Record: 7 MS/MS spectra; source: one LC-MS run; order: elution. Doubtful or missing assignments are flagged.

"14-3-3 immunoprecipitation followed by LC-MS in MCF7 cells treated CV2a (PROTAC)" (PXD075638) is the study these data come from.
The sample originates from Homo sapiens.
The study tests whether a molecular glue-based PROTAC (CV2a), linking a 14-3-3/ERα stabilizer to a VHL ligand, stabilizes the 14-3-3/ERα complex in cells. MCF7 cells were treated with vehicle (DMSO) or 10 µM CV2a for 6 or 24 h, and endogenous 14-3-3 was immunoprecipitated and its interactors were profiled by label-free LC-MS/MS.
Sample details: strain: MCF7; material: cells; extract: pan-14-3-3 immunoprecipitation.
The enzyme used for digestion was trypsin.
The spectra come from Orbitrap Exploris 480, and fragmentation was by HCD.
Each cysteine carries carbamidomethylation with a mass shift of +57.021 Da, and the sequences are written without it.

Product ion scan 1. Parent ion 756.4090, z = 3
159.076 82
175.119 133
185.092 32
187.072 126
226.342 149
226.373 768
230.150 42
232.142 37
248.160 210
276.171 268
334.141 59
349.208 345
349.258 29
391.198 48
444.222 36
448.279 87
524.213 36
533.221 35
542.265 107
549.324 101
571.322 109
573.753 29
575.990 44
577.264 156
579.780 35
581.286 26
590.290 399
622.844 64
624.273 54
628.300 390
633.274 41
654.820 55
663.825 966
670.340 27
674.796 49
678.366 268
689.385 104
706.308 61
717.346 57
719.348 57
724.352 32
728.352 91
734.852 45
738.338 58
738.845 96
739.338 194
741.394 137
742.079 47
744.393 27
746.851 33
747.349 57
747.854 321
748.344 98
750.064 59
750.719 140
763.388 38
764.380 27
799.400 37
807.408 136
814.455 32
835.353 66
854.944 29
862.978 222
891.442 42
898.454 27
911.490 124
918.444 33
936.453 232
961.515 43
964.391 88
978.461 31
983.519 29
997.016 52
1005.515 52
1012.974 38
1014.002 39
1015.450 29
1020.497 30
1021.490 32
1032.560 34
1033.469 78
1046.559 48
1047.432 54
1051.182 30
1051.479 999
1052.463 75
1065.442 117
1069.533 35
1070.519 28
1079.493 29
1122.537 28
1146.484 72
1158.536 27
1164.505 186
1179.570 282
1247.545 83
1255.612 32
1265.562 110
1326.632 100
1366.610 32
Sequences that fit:
- AEGAGRPPPATPPRPPPSTSAVR picked at isotope +1 [70%]
- another sequence or form [30%]
Fragment annotation: 175.119 [y(1)] | 814.455 [y(8)] | 911.490 [y(9)] | 862.978 [y(17)++] | 689.385 [y(21)+++] | 542.265 [b(6)] | 1005.515 [b(11)] | 678.366 [b(14)++] | 961.515 [b(20)++] | 997.016 [b(21)++] | 1046.559 [b(22)++] | 622.844 [y(12)-NH3++] | 719.348 [b(8)-NH3] | 444.222 [b(10)-NH3++] | 750.064 [prec-H2O+++]

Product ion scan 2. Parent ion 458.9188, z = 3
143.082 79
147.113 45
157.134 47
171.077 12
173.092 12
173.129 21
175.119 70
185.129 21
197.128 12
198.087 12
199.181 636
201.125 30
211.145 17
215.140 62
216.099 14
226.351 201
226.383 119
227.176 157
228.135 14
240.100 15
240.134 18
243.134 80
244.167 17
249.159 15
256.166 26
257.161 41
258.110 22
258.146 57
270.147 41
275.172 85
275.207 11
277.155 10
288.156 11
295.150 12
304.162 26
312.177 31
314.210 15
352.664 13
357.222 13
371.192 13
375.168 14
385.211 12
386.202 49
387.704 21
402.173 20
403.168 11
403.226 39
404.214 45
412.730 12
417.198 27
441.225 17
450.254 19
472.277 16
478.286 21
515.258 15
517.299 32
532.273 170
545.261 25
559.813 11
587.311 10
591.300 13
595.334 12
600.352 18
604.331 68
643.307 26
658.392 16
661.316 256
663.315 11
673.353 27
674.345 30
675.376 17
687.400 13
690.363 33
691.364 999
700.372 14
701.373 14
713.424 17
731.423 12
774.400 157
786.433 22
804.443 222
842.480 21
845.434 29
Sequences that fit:
- QGAYLEINKNPK [90%]
Modifications: none | Theoretical neutral mass: 1373.7303 Da | Mass error: +3.1 ppm | Bonds covered: 8 of 11 | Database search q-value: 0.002 | Protein match: Unconventional myosin-Ib (MYO1B, O43795)
Fragment annotation: 147.113 [y(1)] | 244.167 [y(2)] | 600.352 [y(5)] | 357.222 [y(6)++] | 842.480 [y(7)] | 478.286 [y(8)++] | 559.813 [y(9)++] | 595.334 [y(10)++] | 240.100 [b(3)-NH3] | 403.168 [b(4)-NH3] | 515.258 [b(5)-H2O]

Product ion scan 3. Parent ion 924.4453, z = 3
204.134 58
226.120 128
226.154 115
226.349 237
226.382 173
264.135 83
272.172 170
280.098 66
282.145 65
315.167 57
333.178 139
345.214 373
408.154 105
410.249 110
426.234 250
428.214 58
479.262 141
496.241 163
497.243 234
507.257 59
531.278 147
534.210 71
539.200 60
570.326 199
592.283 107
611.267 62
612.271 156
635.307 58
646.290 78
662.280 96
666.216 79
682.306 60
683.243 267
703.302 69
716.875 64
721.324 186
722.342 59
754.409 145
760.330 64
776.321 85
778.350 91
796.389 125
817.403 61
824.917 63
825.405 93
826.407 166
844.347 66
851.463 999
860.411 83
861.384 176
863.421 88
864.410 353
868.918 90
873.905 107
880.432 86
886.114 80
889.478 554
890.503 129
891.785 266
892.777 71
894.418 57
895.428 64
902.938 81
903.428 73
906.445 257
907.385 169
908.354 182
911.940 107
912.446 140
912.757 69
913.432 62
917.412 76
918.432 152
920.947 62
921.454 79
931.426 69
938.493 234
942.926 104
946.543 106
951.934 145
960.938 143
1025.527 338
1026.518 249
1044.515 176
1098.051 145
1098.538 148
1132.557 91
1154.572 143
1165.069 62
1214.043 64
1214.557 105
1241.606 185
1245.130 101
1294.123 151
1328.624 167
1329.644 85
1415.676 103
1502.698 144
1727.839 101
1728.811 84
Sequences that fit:
- SPPKS(+79.97)PEKLPQSSSSESSPPSPQPTK [99%]
Modifications: phosphorylation on S5 | Theoretical neutral mass: 2770.3062 Da | Mass error: +2.8 ppm | Bonds covered: 17 of 25 | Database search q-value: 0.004 | Protein match: Serine/arginine repetitive matrix protein 2 (SRRM2, Q9UQ35)
Fragment annotation: 345.214 [y(3)] | 570.326 [y(5)] | 754.409 [y(7)] | 851.463 [y(8)] | 426.234 [y(8)++] | 938.493 [y(9)] | 1025.527 [y(10)] | 1154.572 [y(11)] | 1241.606 [y(12)] | 1328.624 [y(13)] | 1415.676 [y(14)] | 1502.698 [y(15)] | 1727.839 [y(17)] | 864.410 [y(17)++] | 920.947 [y(18)++] | 1098.051 [y(21)++] | 1294.123 [y(24)++] | 895.428 [y(25)+++] | 282.145 [b(3)] | 931.426 [b(8)] | 1044.515 [b(9)] | 635.307 [b(11)++] | 722.342 [b(13)++] | 873.905 [b(16)++] | 917.412 [b(17)++] | 960.938 [b(18)++] | 1214.043 [b(23)++] | 921.454 [y(9)-NH3] | 912.446 [y(18)-NH3++] | 1132.557 [y(22)-H3PO4++] | 1245.130 [y(24)-H3PO4++] | 264.135 [b(3)-H2O] | 479.262 [b(5)-H3PO4] | 913.432 [b(8)-H2O] | 946.543 [b(9)-H3PO4] | 1026.518 [b(9)-H2O] | 716.875 [b(14)-H3PO4++] | 1728.811 [b(16)-H2O] | 824.917 [b(16)-H3PO4++] | 911.940 [b(18)-H3PO4++] | 951.934 [b(18)-H2O++] | 1165.069 [b(23)-H3PO4++] | 903.428 [a(8)] | 891.785 [prec-H3PO4+++] | 918.432 [prec-H2O+++] | 226.120 [PQ internal] | 226.154 [PK internal] | 507.257 [PPSPQ internal]

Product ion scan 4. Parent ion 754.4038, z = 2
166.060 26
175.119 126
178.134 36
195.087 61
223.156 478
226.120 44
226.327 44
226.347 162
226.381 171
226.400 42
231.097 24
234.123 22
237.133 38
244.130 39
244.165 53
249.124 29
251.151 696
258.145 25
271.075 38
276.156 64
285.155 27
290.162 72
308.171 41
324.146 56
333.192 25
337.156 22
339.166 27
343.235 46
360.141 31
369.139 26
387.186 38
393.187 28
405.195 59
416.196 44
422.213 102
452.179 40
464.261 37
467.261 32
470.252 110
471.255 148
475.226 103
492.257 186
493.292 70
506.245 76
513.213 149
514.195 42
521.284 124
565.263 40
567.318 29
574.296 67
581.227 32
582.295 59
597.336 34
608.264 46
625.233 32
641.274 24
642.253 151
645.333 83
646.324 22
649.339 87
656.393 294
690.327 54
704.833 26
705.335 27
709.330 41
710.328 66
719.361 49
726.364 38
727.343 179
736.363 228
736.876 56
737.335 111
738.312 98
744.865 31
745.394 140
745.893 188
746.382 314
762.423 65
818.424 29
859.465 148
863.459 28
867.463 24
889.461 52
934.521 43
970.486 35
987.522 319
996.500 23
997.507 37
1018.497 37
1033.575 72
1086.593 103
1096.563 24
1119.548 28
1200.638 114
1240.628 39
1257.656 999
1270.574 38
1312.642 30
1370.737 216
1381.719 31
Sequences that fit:
- HLGNVQITAVGNER [99%]
Modifications: none | Theoretical neutral mass: 1506.7903 Da | Mass error: +1.8 ppm | Bonds covered: 11 of 13 | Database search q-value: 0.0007 | Protein match: Unconventional myosin-Vc (MYO5C, Q9NQX4)
Fragment annotation: 175.119 [y(1)] | 475.226 [y(4)] | 574.296 [y(5)] | 645.333 [y(6)] | 746.382 [y(7)] | 859.465 [y(8)] | 987.522 [y(9)] | 1086.593 [y(10)] | 1200.638 [y(11)] | 1257.656 [y(12)] | 1370.737 [y(13)] | 251.151 [b(2)] | 308.171 [b(3)] | 422.213 [b(4)] | 521.284 [b(5)] | 649.339 [b(6)] | 762.423 [b(7)] | 934.521 [b(9)] | 1033.575 [b(10)] | 970.486 [y(9)-NH3] | 1240.628 [y(12)-NH3] | 290.162 [b(3)-H2O] | 223.156 [a(2)] | 493.292 [a(5)] | 745.394 [prec-H2O++] | 745.893 [prec-NH3++] | 285.155 [LGN internal]

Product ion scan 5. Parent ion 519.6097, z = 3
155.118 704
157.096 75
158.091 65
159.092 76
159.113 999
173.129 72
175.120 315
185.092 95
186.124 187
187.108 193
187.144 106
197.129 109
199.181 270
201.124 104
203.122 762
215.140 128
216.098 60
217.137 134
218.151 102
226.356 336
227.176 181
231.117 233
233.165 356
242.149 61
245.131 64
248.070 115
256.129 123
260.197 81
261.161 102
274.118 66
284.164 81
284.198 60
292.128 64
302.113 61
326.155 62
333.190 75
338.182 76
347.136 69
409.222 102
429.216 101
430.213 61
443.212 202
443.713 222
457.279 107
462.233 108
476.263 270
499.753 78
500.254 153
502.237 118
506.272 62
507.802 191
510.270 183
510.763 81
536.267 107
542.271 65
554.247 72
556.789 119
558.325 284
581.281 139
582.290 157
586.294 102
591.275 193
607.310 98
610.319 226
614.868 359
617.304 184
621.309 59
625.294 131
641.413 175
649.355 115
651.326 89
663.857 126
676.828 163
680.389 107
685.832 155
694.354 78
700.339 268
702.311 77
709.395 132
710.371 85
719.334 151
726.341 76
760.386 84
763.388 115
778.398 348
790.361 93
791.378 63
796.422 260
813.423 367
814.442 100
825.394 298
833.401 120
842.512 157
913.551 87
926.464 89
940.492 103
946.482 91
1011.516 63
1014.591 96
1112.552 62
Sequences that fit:
- VMLTTAGGTKGT(+79.97)VIK [50%]
- VMLTTAGGT(+79.97)KGTVIK [40%]
Localization is not certain.
Protein match: Unconventional myosin-VI (MYO6, Q9UM54)
Fragment annotation, taking the likeliest candidate: 260.197 [y(2)] | 940.492 [y(9)] | 1011.516 [y(10)] | 506.272 [y(10)++] | 1112.552 [y(11)] | 556.789 [y(11)++] | 607.310 [y(12)++] | 663.857 [y(13)++] | 231.117 [b(2)] | 842.512 [y(9)-H3PO4] | 462.233 [y(9)-NH3++] | 913.551 [y(10)-H3PO4] | 457.279 [y(10)-H3PO4++] | 1014.591 [y(11)-H3PO4] | 507.802 [y(11)-H3PO4++] | 558.325 [y(12)-H3PO4++] | 614.868 [y(13)-H3PO4++] | 680.389 [y(14)-H3PO4++] | 591.275 [b(12)-NH3++] | 203.122 [a(2)] | 216.098 [GGT internal]

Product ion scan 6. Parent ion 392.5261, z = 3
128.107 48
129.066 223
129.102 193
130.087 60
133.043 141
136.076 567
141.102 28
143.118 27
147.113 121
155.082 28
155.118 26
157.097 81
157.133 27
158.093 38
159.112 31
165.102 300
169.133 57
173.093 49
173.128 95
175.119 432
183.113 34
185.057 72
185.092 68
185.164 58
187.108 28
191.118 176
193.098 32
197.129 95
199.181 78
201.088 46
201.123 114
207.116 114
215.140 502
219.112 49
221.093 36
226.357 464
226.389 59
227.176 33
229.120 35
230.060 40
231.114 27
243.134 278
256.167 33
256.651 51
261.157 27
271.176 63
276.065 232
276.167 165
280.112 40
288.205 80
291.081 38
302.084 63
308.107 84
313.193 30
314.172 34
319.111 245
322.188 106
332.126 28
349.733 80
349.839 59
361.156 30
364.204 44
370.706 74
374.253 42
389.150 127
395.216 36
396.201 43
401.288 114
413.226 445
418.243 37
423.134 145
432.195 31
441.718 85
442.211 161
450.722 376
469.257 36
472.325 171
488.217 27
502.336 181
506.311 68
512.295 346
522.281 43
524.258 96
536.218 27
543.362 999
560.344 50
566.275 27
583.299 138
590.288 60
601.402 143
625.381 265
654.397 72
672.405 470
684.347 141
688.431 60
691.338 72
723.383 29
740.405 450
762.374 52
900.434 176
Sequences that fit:
- GAFCDLVHTR [99%]
Modifications: only the fixed ones | Theoretical neutral mass: 1174.5553 Da | Mass error: +1.0 ppm | Bonds covered: 8 of 9 | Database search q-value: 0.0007 | Protein match: Progranulin (GRN, P28799)
Fragment annotation: 175.119 [y(1)] | 276.167 [y(2)] | 413.226 [y(3)] | 207.116 [y(3)++] | 512.295 [y(4)] | 256.651 [y(4)++] | 625.381 [y(5)] | 313.193 [y(5)++] | 740.405 [y(6)] | 370.706 [y(6)++] | 900.434 [y(7)] | 450.722 [y(7)++] | 524.258 [y(8)++] | 349.839 [y(8)+++] | 129.066 [b(2)] | 158.093 [y(1)-NH3] | 395.216 [y(3)-H2O] | 396.201 [y(3)-NH3] | 723.383 [y(6)-NH3] | 441.718 [y(7)-H2O++] | 442.211 [y(7)-NH3++] | 389.150 [CDL internal] | 423.134 [FCD internal] | 488.217 [CDLV internal] | 536.218 [FCDL internal] | 133.043 [imm(C(cam))]

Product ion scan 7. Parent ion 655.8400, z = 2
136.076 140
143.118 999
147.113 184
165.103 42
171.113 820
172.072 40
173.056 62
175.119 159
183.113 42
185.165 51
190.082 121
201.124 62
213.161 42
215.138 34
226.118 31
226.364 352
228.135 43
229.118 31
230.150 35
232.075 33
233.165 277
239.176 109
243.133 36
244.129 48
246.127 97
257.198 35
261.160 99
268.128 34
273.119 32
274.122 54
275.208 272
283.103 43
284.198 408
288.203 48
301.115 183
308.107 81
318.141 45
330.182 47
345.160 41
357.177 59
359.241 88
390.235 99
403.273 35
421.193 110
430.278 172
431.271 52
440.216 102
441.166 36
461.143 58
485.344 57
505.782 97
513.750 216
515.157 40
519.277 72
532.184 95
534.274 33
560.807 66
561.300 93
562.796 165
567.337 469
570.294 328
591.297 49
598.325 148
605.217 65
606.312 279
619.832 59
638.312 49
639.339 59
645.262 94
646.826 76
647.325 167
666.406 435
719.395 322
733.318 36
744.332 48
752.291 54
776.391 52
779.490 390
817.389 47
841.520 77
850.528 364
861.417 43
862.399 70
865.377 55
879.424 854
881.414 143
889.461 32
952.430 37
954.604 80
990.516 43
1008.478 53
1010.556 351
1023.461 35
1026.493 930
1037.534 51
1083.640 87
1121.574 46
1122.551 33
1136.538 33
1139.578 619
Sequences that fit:
- N(+0.98)GQCALVHAALR [99%]
Modifications: deamidation on N1 | Theoretical neutral mass: 1309.6561 Da | Mass error: +7.1 ppm | Bonds covered: 11 of 11 | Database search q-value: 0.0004 | Protein match: Protein TANC2 (TANC2, Q9HCD6)
Fragment annotation: 175.119 [y(1)] | 288.203 [y(2)] | 359.241 [y(3)] | 430.278 [y(4)] | 567.337 [y(5)] | 666.406 [y(6)] | 779.490 [y(7)] | 850.528 [y(8)] | 1010.556 [y(9)] | 505.782 [y(9)++] | 598.325 [y(11)++] | 173.056 [b(2)] | 301.115 [b(3)] | 461.143 [b(4)] | 532.184 [b(5)] | 645.262 [b(6)] | 744.332 [b(7)] | 952.430 [b(9)] | 1023.461 [b(10)] | 561.300 [y(10)-NH3++] | 283.103 [b(3)-H2O] | 515.157 [b(5)-NH3] | 273.119 [a(3)] | 646.826 [prec-H2O++] | 647.325 [prec-NH3++] | 284.198 [ALV internal] | 345.160 [CAL internal]